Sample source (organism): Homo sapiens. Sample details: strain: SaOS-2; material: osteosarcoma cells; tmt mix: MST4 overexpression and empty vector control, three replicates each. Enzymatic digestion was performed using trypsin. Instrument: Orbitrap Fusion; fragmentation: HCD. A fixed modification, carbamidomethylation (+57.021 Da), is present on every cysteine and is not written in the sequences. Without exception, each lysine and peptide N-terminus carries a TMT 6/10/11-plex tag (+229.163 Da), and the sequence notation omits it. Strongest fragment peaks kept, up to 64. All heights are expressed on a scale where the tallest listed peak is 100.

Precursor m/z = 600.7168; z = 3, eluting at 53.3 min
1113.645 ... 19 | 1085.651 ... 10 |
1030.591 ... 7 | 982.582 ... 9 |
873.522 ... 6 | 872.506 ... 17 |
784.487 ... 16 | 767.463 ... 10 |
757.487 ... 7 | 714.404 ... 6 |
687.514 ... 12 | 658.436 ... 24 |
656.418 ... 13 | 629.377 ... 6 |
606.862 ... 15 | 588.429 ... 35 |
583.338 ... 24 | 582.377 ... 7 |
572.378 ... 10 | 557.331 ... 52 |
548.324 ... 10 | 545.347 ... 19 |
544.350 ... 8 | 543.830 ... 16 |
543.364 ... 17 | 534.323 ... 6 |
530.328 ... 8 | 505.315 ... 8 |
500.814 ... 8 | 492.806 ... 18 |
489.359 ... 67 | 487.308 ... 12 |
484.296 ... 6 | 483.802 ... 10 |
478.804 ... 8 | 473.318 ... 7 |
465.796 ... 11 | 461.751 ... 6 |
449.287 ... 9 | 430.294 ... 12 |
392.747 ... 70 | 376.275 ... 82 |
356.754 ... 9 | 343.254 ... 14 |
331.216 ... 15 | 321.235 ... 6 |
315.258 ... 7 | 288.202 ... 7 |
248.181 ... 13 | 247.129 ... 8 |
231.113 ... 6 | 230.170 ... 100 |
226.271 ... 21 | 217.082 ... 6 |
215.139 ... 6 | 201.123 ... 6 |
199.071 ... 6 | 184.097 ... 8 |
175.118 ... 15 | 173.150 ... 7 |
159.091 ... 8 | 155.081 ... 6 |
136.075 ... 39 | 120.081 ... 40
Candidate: RLAVDLSEVVIK
Assignment confidence: 0.99
Elemental formula: C76[13C]8H148N18[15N]2O22 | Calculated mass: 1799.1286 Da | Precursor mass error: -0.0 ppm | Explained intensity: 49% | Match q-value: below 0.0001 | From protein: Transformation/transcription domain-associated protein (TRRAP, Q9Y4A5) | Residues: 2004-2015 | Stretches of unproven order: R1-D5
Fragment ions:
whole tag: 230.170
y1+: 376.275
b5++: 392.747
b6++: 449.287
b7-H2O++: 483.802
b7-NH3++: 484.296
y2+: 489.359
b7++: 492.806
b8-H2O++: 548.324
b8++: 557.331
y3+: 588.429
b9++: 606.862
b5-NH3+: 767.463
b5+: 784.487
a8+: 1085.651
b8+: 1113.645